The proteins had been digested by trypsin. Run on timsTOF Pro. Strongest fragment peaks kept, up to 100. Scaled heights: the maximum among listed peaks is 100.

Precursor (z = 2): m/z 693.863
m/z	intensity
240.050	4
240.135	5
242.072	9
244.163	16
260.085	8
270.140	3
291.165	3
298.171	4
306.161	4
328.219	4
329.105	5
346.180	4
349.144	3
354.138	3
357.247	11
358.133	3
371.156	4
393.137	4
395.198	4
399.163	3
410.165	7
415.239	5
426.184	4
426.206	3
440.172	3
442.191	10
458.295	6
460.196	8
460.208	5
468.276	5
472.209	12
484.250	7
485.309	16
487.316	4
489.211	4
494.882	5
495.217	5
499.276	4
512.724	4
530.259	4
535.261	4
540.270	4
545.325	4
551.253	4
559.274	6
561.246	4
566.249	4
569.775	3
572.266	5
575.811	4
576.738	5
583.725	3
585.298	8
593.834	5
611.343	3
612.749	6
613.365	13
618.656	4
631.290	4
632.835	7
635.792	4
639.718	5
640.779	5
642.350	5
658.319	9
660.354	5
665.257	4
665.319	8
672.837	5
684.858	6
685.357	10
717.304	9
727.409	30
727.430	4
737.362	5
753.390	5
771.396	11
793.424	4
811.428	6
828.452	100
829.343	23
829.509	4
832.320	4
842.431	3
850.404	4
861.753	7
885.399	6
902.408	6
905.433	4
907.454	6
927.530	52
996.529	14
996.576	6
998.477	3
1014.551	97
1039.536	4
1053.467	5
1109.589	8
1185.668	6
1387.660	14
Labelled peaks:
244.163	y2 +PK
357.247	y3 +L
485.309	y4 +Q
613.365	y5 +Q
727.409	y6 +N
828.452	y7 +T
927.530	y8 +V
1014.551	y9 +S
260.085	b3 +DSG
460.208	b5 +LS
559.274	b6 +V
902.408	b9 +TNQ
468.276	y4-NH3
811.428	y7-NH3
996.529	y9-H2O
499.276	y9-NH3(2+)
442.191	b5-H2O
885.399	b9-NH3
684.858	precursor-H2O(2+)
685.357	precursor-NH3(2+)
472.209	internal TNQQ
484.250	internal NQQL
Best match: DSGLSVTNQQLPK
Estimated confidence: secure
Modified residues: none | Elemental formula: C58H99N17O22 | Calculated mass: 1385.7151 Da | Backbone bonds with an ion: 9 of 12 | Source protein: Uncharacterized protein LOC113109494 isoform X1 (LOC113109494, A0A6P6Q5X6) | Position in protein: 261-273 | Neutral mass: 1385.711 Da